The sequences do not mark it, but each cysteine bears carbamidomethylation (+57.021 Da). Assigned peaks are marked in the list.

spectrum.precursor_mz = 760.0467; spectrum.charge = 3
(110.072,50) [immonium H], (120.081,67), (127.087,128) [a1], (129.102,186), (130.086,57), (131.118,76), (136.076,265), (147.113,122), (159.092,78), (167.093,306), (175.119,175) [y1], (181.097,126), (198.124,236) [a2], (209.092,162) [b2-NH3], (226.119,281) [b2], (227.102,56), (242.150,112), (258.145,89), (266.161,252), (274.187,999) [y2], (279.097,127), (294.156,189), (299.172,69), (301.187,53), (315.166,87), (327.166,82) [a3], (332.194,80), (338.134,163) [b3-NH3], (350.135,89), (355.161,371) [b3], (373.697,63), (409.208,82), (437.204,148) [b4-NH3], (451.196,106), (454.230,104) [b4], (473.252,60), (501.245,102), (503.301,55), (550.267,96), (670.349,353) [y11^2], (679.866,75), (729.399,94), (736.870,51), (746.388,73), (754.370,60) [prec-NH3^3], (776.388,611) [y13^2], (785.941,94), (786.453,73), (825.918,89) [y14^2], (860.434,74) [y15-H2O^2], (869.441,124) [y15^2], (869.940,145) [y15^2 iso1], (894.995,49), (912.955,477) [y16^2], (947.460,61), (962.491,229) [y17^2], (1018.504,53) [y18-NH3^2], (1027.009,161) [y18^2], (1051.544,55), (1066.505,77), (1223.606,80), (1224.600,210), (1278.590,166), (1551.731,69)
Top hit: [+26.0157]-QAEVSSVPDHLTSCVRPDVR - 35%
Neutral mass: 2277.118 Da

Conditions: organism=Homo sapiens. Conditions of this sample: strain: LN308 glioblastoma cell line; material: conditioned medium (secretome); medium: serum-free DMEM; extract: ethanol-precipitated proteins, tryptic digest. The sample was digested using trypsin. Run on Q Exactive, fragmented with HCD.